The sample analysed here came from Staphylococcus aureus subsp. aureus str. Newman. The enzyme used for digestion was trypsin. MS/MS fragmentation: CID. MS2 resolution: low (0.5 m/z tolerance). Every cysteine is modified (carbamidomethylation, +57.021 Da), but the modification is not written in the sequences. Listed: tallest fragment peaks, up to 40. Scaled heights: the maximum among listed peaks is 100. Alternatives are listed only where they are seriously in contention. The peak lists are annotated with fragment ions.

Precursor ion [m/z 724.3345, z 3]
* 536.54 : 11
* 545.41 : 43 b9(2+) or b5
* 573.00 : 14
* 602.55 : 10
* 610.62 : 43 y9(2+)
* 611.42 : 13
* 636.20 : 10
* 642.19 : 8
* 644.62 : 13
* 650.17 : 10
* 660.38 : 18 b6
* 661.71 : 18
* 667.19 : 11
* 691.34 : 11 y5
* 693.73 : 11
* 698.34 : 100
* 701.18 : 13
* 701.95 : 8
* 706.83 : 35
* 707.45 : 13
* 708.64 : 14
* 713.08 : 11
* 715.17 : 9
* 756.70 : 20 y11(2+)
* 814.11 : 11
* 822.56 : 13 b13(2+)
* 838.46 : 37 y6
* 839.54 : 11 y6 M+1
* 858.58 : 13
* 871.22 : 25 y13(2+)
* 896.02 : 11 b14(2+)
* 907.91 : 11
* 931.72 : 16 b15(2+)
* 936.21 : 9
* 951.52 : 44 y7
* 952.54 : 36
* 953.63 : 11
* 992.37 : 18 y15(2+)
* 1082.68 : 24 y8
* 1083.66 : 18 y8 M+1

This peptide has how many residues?
Peptide length = 17 residues.

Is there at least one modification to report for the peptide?
No reportable modification.

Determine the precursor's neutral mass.
2169.982 Da. Working: subtract the proton mass 1.00728 from the m/z, then multiply by 3.

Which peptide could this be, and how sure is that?
1. STNKNDYEHMLFYFAYK: 0.99

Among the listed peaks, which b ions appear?
b6, b13, b14 and b15.

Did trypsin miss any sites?
1 missed, following K4.

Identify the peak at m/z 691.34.
At m/z 691.34 the ion is y5, which denotes the last 5 residues (YFAYK), charge 1+.

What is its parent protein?
Uncharacterized protein (NWMN_2527, A0A0H3KAN0), residues 2 to 18.